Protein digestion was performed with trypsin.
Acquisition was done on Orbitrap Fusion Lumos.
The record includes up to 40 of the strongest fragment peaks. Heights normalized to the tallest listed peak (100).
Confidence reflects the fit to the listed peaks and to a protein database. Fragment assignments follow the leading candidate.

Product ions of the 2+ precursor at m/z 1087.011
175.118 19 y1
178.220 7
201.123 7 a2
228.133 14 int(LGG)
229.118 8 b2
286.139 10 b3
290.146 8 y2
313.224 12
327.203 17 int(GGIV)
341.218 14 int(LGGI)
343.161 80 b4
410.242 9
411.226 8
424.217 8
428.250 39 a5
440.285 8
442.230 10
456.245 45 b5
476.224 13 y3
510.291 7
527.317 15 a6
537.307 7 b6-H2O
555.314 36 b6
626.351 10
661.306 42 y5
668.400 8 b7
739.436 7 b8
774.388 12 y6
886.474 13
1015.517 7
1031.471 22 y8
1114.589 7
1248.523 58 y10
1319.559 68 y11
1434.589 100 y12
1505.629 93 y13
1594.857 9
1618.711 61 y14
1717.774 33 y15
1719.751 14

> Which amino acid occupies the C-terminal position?
That is arginine (R).

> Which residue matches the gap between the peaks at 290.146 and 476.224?
The residue mass of tryptophan (W) is 186.079, which matches the gap of 186.078.

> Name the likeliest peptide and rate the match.
DLGGIVLAN(deam)AC(cam)GPC(cam)IGQWDR (confidence 99%)